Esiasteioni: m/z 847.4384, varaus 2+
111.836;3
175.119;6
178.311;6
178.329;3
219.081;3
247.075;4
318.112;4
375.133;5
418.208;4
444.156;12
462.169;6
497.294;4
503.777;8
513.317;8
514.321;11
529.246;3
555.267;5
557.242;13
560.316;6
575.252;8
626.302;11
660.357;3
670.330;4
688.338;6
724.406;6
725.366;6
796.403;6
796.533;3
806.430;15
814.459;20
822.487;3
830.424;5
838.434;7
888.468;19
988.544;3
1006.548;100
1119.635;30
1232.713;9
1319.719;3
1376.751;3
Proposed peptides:
1. DMAGSILPIAVAHGEGR (prob. 0.99)
Modifications: none
Intensity explained: 71%
Bonds covered: 12 of 16
Precursor neutral mass: 1692.862 Da
Order taken from the database: D1-M2, P8-I9, G14-G16
Matched peaks:
  175.12 y1
  219.08 a2
  247.08 b2
  318.11 b3
  375.13 b4
  418.21 y4
  444.16 b5-H2O
  462.17 b5
  503.78 y10++
  555.27 y5
  557.24 b6-H2O
  560.32 y11++
  575.25 b6
  626.30 y6
  670.33 b7-H2O
  688.34 b7
  724.41 y15++
  725.37 y7
  796.40 y8
  838.43 p-H2O++
  988.54 y10-H2O
  1006.55 y10
  1119.64 y11
  1232.71 y12
  1376.75 y14

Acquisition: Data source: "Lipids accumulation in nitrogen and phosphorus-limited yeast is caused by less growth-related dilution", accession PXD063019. Species in the dataset: Yarrowia lipolytica and Rhodotorula toruloides. Sample details: strain: IFO0880; material: cells; method: label-free data-dependent acquisition, Orbitrap Fusion Lumos. For digestion, trypsin was used. Fragmentation was done with HCD.